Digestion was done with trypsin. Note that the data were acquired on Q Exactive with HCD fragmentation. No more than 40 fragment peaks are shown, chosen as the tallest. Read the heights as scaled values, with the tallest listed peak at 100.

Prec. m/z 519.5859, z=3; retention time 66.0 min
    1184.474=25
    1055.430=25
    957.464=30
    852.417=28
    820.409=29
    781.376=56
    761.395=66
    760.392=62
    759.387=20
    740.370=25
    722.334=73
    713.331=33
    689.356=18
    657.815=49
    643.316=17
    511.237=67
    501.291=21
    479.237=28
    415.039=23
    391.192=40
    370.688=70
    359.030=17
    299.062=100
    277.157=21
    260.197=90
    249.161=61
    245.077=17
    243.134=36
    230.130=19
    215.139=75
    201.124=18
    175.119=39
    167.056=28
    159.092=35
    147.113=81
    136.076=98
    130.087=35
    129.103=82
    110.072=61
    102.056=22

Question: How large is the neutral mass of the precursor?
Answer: Neutral mass = 3 × (m/z − 1.00728) = 1555.736 Da.

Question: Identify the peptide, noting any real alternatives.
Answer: {"IEDLEHNTTEDLK": 0.99}

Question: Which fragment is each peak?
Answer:
m/z 102.056: imm. E
m/z 110.072: imm. H
m/z 129.103: y1-H2O
m/z 130.087: y1-NH3
m/z 147.113: y1
m/z 215.139: a2
m/z 243.134: b2
m/z 260.197: y2
m/z 479.237: y8^2
m/z 657.815: y11^2
m/z 713.331: y12-H2O^2
m/z 722.334: y12^2
m/z 820.409: y7
m/z 957.464: y8

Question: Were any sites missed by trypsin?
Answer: Missed cleavages: none.

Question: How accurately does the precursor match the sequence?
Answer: Error -0.5 ppm vs. calculated m/z 519.5861.

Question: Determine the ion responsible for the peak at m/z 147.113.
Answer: The annotation at m/z 147.113 is y1, which stands for the last residue (K), charge 1+.

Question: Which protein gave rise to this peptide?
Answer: LRR binding FLII interacting protein 1 (LRRFIP1, A0A8V0YDF0, Gallus gallus), residues 841 to 853.